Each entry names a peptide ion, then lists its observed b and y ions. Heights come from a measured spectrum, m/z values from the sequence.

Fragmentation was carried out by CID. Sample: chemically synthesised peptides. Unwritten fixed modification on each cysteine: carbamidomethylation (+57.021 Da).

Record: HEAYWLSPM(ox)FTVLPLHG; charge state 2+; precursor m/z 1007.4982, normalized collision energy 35
326.182 <1.9> y3 / 338.146 <6.6> b3 / 423.235 <44.7> y4 / 442.255 <0.5> y8^2 / 501.209 <19.3> b4 / 536.319 <23.3> y5 /
564.299 <1.2> y10^2 / 566.250 <0.9> b9^2 / 607.816 <2.0> y11^2 / 635.388 <5.4> y6 / 664.358 <2.6> y12^2 / 687.289 <34.6> b5 /
690.308 <2.1> b11^2 / 736.435 <9.1> y7 / 739.842 <2.1> b12^2 / 757.397 <3.7> y13^2 / 796.384 <3.0> b13^2 / 800.373 <83.9> b6 /
844.911 <2.2> b14^2 / 874.447 <1.9> y15^2 / 883.504 <7.0> y8 / 887.405 <64.8> b7 / 901.453 <3.1> b15^2 / 938.969 <8.6> y16^2 /
1030.539 <3.3> y9 / 1127.592 <81.8> y10 / 1131.493 <3.9> b9 / 1214.624 <100.0> y11 / 1278.561 <7.1> b10 / 1327.708 <46.4> y12 /
1379.609 <4.9> b11 / 1478.677 <17.9> b12 / 1513.787 <32.3> y13 / 1591.761 <57.2> b13 / 1676.850 <13.3> y14 / 1688.814 <0.5> b14 /
1747.888 <19.0> y15 / 1801.898 <9.6> b15 / 1876.930 <1.7> y16

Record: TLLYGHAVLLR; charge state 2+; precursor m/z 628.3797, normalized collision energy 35
215.139 <20.1> b2 / 288.203 <5.6> y2 / 328.223 <20.2> b3 / 343.187 <2.6> b6^2 / 354.729 <9.8> y6^2 / 383.240 <9.1> y7^2 /
401.287 <11.9> y3 / 428.240 <3.9> b8^2 / 464.772 <44.5> y8^2 / 491.286 <4.9> b4 / 500.355 <15.3> y4 / 521.314 <100.0> y9^2 /
541.324 <2.2> b10^2 / 548.308 <6.8> b5 / 571.393 <35.0> y5 / 577.856 <5.6> y10^2 / 685.367 <65.3> b6 / 708.452 <24.6> y6 /
756.404 <7.2> b7 / 765.473 <74.7> y7 / 855.472 <10.5> b8 / 928.536 <65.1> y8 / 968.556 <7.4> b9 / 1041.620 <30.3> y9 /
1081.641 <9.1> b10

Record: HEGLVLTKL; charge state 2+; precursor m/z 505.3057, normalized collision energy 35
219.111 <0.1> b4^2 / 260.197 <25.1> y2 / 267.109 <38.2> b2 / 287.202 <0.2> y5^2 / 324.130 <3.1> b3 / 325.187 <5.9> b6^2 /
361.245 <21.4> y3 / 372.255 <0.5> y7^2 / 375.711 <4.2> b7^2 / 437.214 <16.9> b4 / 439.758 <9.8> b8^2 / 474.329 <20.2> y4 /
536.283 <31.7> b5 / 573.397 <11.6> y5 / 649.367 <79.8> b6 / 686.481 <2.6> y6 / 743.503 <64.4> y7 / 750.414 <100.0> b7 /
872.545 <28.8> y8 / 878.509 <11.3> b8

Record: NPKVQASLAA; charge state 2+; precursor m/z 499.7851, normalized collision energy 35
161.092 <3.9> y2 / 212.103 <0.5> b2 / 274.176 <1.2> y3 / 284.166 <0.1> b5^2 / 319.685 <0.1> b6^2 / 340.198 <1.0> b3 /
361.208 <2.7> y4 / 363.201 <0.7> b7^2 / 394.237 <0.4> y8^2 / 419.743 <23.5> b8^2 / 432.245 <5.9> y5 / 439.266 <2.0> b4 /
442.764 <1.6> y9^2 / 455.261 <100.0> b9^2 / 560.304 <1.7> y6 / 567.325 <5.4> b5 / 638.362 <3.8> b6 / 659.372 <0.8> y7 /
725.394 <4.1> b7 / 787.467 <1.1> y8 / 838.478 <16.2> b8 / 884.520 <0.1> y9 / 909.515 <0.3> b9

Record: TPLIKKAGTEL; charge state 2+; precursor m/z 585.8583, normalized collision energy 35
199.108 <13.7> b2 / 261.145 <1.9> y2 / 277.189 <0.5> b5^2 / 312.192 <40.6> b3 / 341.237 <4.4> b6^2 / 362.192 <1.4> y3 /
373.724 <3.1> y7^2 / 376.755 <0.1> b7^2 / 405.266 <2.0> b8^2 / 419.214 <1.9> y4 / 425.276 <22.9> b4 / 430.266 <9.8> y8^2 /
486.808 <93.7> y9^2 / 490.251 <4.7> y5 / 520.311 <58.6> b10^2 / 535.334 <64.2> y10^2 / 553.371 <8.1> b5 / 618.346 <38.7> y6 /
681.466 <5.6> b6 / 746.441 <100.0> y7 / 752.503 <6.6> b7 / 809.524 <3.5> b8 / 859.525 <75.8> y8 / 910.572 <4.6> b9 /
972.609 <25.1> y9 / 1039.615 <1.2> b10 / 1069.662 <1.0> y10

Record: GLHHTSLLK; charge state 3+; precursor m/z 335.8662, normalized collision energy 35
147.113 <12.2> y1 / 171.113 <63.0> b2 / 187.144 <1.4> y3^2 / 223.119 <10.2> b4^2 / 230.660 <0.5> y4^2 / 260.197 <9.8> y2 /
273.643 <28.0> b5^2 / 281.184 <15.1> y5^2 / 308.172 <14.4> b3 / 317.159 <21.6> b6^2 / 349.713 <18.4> y6^2 / 373.281 <24.9> y3 /
373.701 <24.9> b7^2 / 418.243 <100.0> y7^2 / 430.243 <25.7> b8^2 / 445.231 <13.8> b4 / 460.313 <14.2> y4 / 546.278 <0.6> b5 /
561.361 <10.9> y5 / 633.310 <1.8> b6 / 698.420 <1.3> y6 / 746.394 <1.9> b7

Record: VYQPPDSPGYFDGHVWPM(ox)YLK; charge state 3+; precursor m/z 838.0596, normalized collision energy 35
260.197 <0.1> y2 / 263.139 <1.0> b2 / 285.651 <0.1> y4^2 / 334.178 <0.1> y5^2 / 391.198 <4.8> b3 / 423.260 <0.1> y3 /
427.217 <0.2> y6^2 / 476.752 <0.1> y7^2 / 488.250 <0.3> b4 / 545.281 <0.1> y8^2 / 570.296 <0.1> y4 / 573.792 <0.4> y9^2 /
585.303 <0.1> b5 / 631.305 <0.4> y10^2 / 667.348 <0.5> y5 / 700.330 <0.5> b6 / 704.840 <1.3> y11^2 / 786.371 <0.5> y12^2 /
787.362 <0.6> b7 / 814.882 <0.3> y13^2 / 853.428 <0.6> y6 / 863.408 <7.1> y14^2 / 884.415 <0.2> b8 / 906.924 <2.9> y15^2 /
923.415 <0.5> b16^2 / 952.496 <0.4> y7 / 964.438 <0.9> y16^2 / 1012.964 <6.0> y17^2 / 1061.491 <100.0> y18^2 / 1089.555 <0.2> y8 /
1104.500 <0.2> b10 / 1125.520 <2.1> y19^2 / 1146.576 <0.5> y9 / 1183.533 <0.1> b20^2 / 1251.568 <0.1> b11 / 1261.603 <0.1> y10 /
1366.595 <0.1> b12 / 1408.672 <0.1> y11 / 1423.616 <0.1> b13 / 1725.809 <0.1> y14

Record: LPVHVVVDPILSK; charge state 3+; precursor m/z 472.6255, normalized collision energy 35
147.113 <0.3> y1 / 211.144 <3.1> b2 / 234.145 <2.5> y2 / 273.674 <3.8> b5^2 / 279.186 <20.3> y5^2 / 310.213 <1.3> b3 /
323.208 <19.7> b6^2 / 336.700 <6.8> y6^2 / 347.229 <6.2> y3 / 372.742 <11.2> b7^2 / 386.234 <4.7> y7^2 / 430.255 <40.8> b8^2 /
447.271 <9.5> b4 / 460.313 <2.7> y4 / 478.782 <0.4> b9^2 / 485.303 <0.4> y9^2 / 535.324 <1.3> b10^2 / 546.340 <13.3> b5 /
553.832 <3.9> y10^2 / 557.366 <45.3> y5 / 591.866 <1.3> b11^2 / 603.366 <21.5> y11^2 / 635.382 <0.9> b12^2 / 645.408 <16.7> b6 /
651.893 <100.0> y12^2 / 672.393 <26.2> y6 / 744.477 <5.3> b7 / 771.461 <31.9> y7 / 859.504 <5.4> b8 / 870.529 <4.8> y8 /
956.556 <0.7> b9 / 969.598 <1.4> y9 / 1069.641 <0.8> b10

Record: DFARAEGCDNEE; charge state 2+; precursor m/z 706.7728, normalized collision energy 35
263.103 <2.9> b2 / 277.103 <3.8> y2 / 334.140 <2.6> b3 / 374.175 <1.6> b7^2 / 391.146 <4.8> y3 / 454.190 <0.4> b8^2 /
490.241 <13.8> b4 / 506.173 <8.8> y4 / 511.703 <0.8> b9^2 / 540.207 <1.1> y9^2 / 561.278 <16.9> b5 / 568.725 <8.6> b10^2 /
575.725 <6.0> y10^2 / 633.246 <100.0> b11^2 / 649.259 <4.2> y11^2 / 666.204 <8.0> y5 / 690.321 <58.9> b6 / 723.225 <23.0> y6 /
747.342 <11.1> b7 / 852.268 <10.7> y7 / 907.373 <29.9> b8 / 923.305 <9.6> y8 / 1022.400 <14.7> b9 / 1079.406 <9.5> y9 /
1136.443 <17.0> b10 / 1150.443 <4.7> y10 / 1265.485 <7.6> b11